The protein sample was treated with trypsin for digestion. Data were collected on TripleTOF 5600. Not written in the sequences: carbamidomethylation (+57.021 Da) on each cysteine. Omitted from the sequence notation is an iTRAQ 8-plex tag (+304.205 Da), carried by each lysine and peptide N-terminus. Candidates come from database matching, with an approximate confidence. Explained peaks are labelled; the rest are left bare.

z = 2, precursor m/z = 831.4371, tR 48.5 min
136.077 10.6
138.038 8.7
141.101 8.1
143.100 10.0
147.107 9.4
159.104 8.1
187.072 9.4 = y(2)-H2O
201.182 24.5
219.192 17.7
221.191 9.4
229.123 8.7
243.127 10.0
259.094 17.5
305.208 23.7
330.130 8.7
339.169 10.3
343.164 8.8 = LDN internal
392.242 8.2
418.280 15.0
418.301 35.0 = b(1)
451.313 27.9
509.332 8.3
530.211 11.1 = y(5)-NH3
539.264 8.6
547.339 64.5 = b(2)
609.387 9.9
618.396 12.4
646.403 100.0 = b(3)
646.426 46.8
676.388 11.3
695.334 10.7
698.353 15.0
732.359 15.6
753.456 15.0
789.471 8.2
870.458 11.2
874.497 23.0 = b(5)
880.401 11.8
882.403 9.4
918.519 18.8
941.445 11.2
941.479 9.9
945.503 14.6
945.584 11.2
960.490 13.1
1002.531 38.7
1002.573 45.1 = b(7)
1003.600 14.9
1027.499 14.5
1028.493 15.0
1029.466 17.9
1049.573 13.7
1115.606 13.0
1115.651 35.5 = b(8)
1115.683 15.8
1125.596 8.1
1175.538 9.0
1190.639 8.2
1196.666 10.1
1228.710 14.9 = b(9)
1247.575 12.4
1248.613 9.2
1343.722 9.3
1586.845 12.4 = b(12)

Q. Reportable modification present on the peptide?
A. No, there is none to report.

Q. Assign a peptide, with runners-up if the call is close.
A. IEVPMAGILDNEG
Estimated confidence: near certain

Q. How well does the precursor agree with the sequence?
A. Since the calculated m/z is 831.4397, the error works out to -3.1 ppm.

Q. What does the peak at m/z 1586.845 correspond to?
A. m/z 1586.845 is due to b(12), that is, the first 12 residues (IEVPMAGILDNE), charge 1+.

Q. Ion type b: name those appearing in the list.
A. b1, b2, b3, b5, b7, b8, b9 and b12.

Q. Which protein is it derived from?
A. CP-type G domain-containing protein (Ahy_B09g099618, A0A444XU96), residues 601 to 613; number of other genes with the same peptide: 2.